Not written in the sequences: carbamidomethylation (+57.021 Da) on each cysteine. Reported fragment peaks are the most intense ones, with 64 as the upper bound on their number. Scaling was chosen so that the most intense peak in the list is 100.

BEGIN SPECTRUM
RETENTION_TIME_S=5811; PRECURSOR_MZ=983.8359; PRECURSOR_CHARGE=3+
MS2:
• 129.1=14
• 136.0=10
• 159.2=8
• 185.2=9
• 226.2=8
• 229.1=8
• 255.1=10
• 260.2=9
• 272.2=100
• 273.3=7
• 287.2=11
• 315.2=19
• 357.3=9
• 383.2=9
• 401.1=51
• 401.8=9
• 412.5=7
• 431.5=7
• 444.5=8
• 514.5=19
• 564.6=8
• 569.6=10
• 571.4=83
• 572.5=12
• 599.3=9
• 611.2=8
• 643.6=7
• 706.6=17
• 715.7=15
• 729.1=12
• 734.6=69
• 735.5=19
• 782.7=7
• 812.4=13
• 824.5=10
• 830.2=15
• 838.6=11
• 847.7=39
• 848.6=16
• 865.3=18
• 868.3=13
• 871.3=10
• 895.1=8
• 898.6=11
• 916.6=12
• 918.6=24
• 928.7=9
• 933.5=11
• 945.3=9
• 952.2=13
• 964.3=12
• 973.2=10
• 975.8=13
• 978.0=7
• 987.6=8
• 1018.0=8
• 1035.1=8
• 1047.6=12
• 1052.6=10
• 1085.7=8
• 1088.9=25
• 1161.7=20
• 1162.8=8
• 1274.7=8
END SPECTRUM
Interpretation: MKLDITTLDGGSAGSVELNEAIYGLEPR [very high]
Modified residues: none; Share of listed intensity explained: 58%; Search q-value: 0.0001; Protein: Large ribosomal subunit protein uL4 (rplD, A9W4Q2); Residues: 1-28; Protein's organism: Methylorubrum extorquens; Residues the ladder does not order: M1-K2, L3-L8, D9-E17, P27-R28
Explained peaks:
ion	m/z
Imm-Y	136.0
b2	260.2
y2	272.2
y3-H2O	383.2
y3	401.1
y4	514.5
y5	571.4
y5 13C	572.5
b15-H2O 2+	715.7
y6	734.6
y6 13C	735.5
b17 2+	838.6
y7	847.7
y7 13C	848.6
b18 2+	895.1
b8-H2O	898.6
b8	916.6
y8	918.6
b19 2+	952.2
precursor-H2O 3+	978.0
y9	1047.6
y10	1161.7
y10 13C	1162.8
y11	1274.7

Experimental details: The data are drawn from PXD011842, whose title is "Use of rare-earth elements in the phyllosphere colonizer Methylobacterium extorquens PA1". This one is from Methylorubrum extorquens PA1. The sample: strain: PA1; material: bacterial cells. The proteins were cleaved with trypsin. Run on Orbitrap Fusion, fragmented with HCD. MS2 resolution: low (0.5 m/z tolerance).